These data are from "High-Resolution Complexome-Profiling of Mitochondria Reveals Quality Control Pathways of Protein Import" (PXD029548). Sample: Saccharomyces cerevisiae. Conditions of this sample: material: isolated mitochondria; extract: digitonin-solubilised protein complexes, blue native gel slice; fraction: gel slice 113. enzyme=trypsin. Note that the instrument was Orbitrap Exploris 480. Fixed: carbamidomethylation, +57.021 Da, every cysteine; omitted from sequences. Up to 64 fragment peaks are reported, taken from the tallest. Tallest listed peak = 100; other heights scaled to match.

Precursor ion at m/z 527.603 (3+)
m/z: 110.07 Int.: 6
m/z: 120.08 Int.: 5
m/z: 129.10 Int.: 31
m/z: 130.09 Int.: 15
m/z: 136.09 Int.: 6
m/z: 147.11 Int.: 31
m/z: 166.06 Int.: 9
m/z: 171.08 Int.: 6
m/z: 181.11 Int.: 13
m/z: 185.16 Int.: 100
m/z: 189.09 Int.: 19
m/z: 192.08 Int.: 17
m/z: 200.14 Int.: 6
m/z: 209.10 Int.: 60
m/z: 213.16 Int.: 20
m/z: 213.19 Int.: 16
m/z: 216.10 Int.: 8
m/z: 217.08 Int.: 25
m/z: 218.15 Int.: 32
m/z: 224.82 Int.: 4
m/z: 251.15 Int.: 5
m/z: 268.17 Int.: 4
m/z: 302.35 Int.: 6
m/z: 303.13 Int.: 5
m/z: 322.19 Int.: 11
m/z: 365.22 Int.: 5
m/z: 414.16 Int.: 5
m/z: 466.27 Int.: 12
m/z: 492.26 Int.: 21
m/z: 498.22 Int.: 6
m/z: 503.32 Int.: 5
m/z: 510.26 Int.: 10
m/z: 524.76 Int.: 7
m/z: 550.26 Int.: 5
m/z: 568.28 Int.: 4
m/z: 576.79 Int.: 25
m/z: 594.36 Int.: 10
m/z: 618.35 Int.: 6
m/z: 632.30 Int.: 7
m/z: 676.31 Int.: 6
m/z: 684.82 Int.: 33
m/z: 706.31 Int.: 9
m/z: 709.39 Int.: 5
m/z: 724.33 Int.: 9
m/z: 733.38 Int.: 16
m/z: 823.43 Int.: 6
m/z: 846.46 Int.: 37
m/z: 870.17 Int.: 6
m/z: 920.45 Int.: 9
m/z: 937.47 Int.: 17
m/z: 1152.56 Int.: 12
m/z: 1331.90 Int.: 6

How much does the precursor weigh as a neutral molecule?
The neutral mass is 1579.787 Da, from (m/z − 1.00728) × 3.

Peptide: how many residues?
Length: 14 residues.

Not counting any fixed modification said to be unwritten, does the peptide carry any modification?
Modifications to report: none.

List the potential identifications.
VISESQNNDKTFAK
ID confidence: 99%

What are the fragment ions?
185.16 a(2)
684.82 y(12)²⁺
218.15 y(2)
147.11 y(1)
129.10 y(1)-H2O
217.08 internal SE
576.79 y(10)²⁺
213.16 b(2)
189.09 internal SE-CO
937.47 y(8)
130.09 y(1)-NH3
1152.56 y(10)
466.27 y(4)
594.36 y(5)
920.45 y(8)-NH3
216.10 internal SQ
632.30 y(11)-H2O²⁺
524.76 y(9)-NH3²⁺
200.14 y(2)-H2O
676.31 y(12)-NH3²⁺
823.43 y(7)
365.22 y(3)
120.08 imm. F
709.39 y(6)
568.28 y(10)-NH3²⁺